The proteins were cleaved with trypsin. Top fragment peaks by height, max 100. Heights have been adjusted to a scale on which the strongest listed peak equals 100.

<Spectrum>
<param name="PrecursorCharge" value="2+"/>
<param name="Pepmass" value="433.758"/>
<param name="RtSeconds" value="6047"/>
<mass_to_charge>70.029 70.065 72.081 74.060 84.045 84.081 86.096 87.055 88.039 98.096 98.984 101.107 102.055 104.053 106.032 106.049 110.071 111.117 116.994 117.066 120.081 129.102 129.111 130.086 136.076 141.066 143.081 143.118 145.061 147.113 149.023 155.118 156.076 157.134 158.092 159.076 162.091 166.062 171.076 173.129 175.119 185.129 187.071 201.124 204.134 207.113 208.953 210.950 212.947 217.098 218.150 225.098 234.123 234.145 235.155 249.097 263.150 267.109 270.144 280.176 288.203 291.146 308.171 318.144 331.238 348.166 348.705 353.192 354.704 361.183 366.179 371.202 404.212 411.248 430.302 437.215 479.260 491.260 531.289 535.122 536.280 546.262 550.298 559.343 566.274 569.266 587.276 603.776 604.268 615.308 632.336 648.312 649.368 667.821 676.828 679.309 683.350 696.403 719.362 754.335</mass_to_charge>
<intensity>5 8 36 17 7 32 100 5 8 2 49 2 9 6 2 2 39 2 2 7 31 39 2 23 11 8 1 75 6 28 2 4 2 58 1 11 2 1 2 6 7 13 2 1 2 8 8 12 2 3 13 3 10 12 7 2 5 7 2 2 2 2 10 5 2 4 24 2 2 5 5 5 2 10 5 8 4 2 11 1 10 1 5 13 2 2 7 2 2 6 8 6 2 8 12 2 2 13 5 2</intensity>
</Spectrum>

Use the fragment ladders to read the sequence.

The precursor sits at m/z 433.758 with charge 2+, so the neutral mass is 865.501 Da.

For the y series, read from the C-terminus and start from water plus a proton (19.018):
y1 147.113: +128.095 = K
y2 218.150: +71.037 = A
y3 331.238: +113.088 = L/I
y4 430.302: +99.064 = V
y5 559.343: +129.041 = E
y6 696.403: +137.060 = H
Beyond the last y ion, up to the whole peptide (MH+): 170.11 = L/I with the terminal +57.02

b ions in order from the N-terminus, measured from a proton (1.007):
b(n) 308.171: +307.164 = a stretch that the mass alone does not identify
b(n) 437.215: +129.044 = E
b(n) 536.280: +99.065 = V
b(n) 649.368: +113.088 = L/I
MH+ less water exceeds the last b ion by 199.13, corresponding to maybe A + K; order not shown

The assignment is [Carbamidomethyl]-LHEVLAK, and calculation gives its mass as 865.502 Da. These steps cannot tell L from I.

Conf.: probable, 90%
Peaks accounted for:
ion	m/z
immonium L/I	86.096
a1	143.118
LA-28 internal	157.134
y1-18	129.102
immonium H	110.071
immonium V	72.081
immonium K-17	84.081
y1	147.113
y6(2+)	348.705
y1-17	130.086
LA internal	185.129
y5	559.343
y2	218.150
y6	696.403
b2	308.171
b4	536.280
immonium E	102.055
b3	437.215
immonium E-18	84.045
HE internal	267.109
y4	430.302
HEV internal	366.179
HEV-18 internal	348.166
HEVL internal	479.260
b5	649.368
HE-18 internal	249.097
immonium K	101.107
y3	331.238
y5(2+)	280.176
y2-17	201.124